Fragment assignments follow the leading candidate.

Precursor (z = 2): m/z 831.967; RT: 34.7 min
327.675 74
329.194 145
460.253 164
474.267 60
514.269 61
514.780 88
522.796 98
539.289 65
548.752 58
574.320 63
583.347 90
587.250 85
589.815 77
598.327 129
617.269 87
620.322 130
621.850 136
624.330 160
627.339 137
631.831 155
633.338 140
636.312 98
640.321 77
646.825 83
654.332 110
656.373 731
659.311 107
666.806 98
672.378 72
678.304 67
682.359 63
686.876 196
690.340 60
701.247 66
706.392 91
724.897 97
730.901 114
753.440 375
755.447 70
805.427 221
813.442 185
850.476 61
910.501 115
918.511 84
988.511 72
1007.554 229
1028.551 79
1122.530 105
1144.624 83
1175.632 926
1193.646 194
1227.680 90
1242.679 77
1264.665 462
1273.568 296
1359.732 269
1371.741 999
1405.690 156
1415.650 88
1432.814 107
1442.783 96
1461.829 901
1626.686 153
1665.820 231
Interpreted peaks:
  460.25 internal PPPPA
  656.37 b7
  753.44 b8
  813.44 y8
  850.48 b9
  910.50 y9
  1007.55 y10
  1175.63 y12
  1242.68 b13
  1371.74 b14-H2O
  1442.78 b15-H2O
Peptide call: PVPPPPAPPPPPTFALA
Certainty: 0.90
Not ruled out: n/a
Modifications: none
Molecular formula: C83H123N17O19
Calculated mass: 1661.9181 Da
Matched intensity: 36%
Bonds covered: 5 of 16
Observed mass: 1661.919 Da
Termini: one end was not made by the enzyme

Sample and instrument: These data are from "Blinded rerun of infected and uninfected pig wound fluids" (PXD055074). The sample was taken from Sus scrofa domesticus. Sample conditions: material: wound fluid from dressing; time: 24 hours post infection (day 1); extract: endogenous peptides (30 kDa filtrate). The peptides result from digestion with trypsin. Spectra from timsTOF HT.